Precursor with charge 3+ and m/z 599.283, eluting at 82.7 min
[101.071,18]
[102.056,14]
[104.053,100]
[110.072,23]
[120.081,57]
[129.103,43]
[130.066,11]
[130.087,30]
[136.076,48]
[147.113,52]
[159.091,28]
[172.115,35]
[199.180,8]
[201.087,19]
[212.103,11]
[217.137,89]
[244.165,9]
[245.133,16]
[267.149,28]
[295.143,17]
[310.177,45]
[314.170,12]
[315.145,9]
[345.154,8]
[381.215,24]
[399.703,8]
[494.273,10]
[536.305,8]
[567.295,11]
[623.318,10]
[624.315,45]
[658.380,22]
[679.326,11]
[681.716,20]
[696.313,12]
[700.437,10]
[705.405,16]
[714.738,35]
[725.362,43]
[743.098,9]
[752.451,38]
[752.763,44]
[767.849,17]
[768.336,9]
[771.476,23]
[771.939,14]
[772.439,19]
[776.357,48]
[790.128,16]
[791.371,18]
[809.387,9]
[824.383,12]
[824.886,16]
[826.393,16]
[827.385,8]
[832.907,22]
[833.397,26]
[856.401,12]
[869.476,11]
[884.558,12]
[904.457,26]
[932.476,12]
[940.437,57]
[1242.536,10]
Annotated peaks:
y1	147.11
y2	310.18
y3	381.22
y4	567.30
y5	624.32
y6	725.36
y7	856.40
y12²⁺	776.36
y13²⁺	832.91
b2	245.13
b5	679.33
b6	826.39
b7	940.44
y1-H2O	129.10
y1-NH3	130.09
y12-NH3²⁺	767.85
y13-NH3²⁺	824.38
a2	217.14
internal-GWA	315.15
internal-TGW	345.15
M immonium	104.05
F immonium	120.08
Y immonium	136.08
W immonium	159.09
y13-NH3²⁺ 13C	824.89
Rank 1: MLYRDFNMTGWAYK
ID confidence: secure, 99%
Modified residues: none | Calculated mass: 1794.8222 Da | Bond coverage: 11 of 13 | From protein: Protein phosphatase 1H (Ppm1h, Q3UYC0) | Residues: 347-360 | Organism: Mus musculus | Measured neutral mass: 1794.827 Da | Order not shown by the fragments: Y3-D5
Apparently also in the isolation window: AEILALQQALK [z=2] - b2 201.09, b3 314.17, y6 700.44, y7 771.48, y8 884.56

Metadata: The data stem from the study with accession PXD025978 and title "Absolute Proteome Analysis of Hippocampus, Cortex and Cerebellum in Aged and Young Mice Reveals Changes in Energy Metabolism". Sample organism: Mus musculus. Recorded for this sample: strain: C57BL/10J; extract: SDS lysate, MED FASP LysC and trypsin digest. Proteolysis: trypsin. Instrument = Q Exactive HF; fragmentation = HCD.